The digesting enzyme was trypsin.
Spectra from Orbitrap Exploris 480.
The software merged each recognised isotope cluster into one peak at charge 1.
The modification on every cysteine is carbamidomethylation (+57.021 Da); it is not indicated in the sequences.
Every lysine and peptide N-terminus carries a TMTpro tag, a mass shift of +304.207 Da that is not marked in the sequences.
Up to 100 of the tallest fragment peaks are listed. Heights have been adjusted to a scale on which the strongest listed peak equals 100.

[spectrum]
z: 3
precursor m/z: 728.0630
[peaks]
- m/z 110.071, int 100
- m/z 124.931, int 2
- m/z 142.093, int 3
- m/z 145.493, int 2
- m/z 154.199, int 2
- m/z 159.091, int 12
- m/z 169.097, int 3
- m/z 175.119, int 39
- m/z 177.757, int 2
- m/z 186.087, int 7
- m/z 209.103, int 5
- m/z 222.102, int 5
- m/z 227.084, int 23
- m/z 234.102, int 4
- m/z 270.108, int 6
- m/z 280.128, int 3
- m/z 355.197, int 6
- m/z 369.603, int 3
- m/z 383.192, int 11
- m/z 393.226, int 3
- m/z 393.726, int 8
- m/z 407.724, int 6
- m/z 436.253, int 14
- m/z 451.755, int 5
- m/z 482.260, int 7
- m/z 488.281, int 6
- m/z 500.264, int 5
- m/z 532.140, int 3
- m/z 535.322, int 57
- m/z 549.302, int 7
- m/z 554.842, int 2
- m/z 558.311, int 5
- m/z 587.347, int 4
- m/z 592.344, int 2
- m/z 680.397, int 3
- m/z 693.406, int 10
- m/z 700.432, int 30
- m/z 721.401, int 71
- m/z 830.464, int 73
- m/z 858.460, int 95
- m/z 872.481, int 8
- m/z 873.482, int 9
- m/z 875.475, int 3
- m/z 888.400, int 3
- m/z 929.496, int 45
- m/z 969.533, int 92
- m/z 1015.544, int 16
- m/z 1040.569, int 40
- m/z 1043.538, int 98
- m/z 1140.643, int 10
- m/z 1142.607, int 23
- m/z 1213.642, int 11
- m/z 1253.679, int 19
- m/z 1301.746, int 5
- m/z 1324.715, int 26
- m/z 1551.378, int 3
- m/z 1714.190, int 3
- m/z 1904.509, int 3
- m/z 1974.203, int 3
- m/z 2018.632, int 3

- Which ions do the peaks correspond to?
  175.119  y1 +R
488.281  y4 +VVD
587.347  y5 +V
700.432  y6 +I
872.481  y8 +GD
969.533  y9 +P
1040.569  y10 +A
1253.679  y12 +NV
1324.715  y13 +A
436.253  b1 +M
535.322  b2 +V
721.401  b3 +W
858.460  b4 +H
929.496  b5 +A
1043.538  b6 +N
1142.607  b7 +V
1213.642  b8 +A
693.406  a3
830.464  a4
1015.544  a6
169.097  int(AP)
186.087  int(AN)
209.103  int(HA)
270.108  int(PGD)
383.192  int(PGDI)
482.260  int(PGDIV)
110.071  imm(H)
159.091  imm(W)

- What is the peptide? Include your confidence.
  MVWHANVAPGDIVVVDR
How sure: very high
Not ruled out: nothing close

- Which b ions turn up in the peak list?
  b1, b2, b3, b4, b5, b6, b7 and b8.

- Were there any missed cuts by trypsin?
  It has none.

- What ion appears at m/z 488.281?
  m/z 488.281, ion y4, the last 4 residues (VVDR), charge 1+.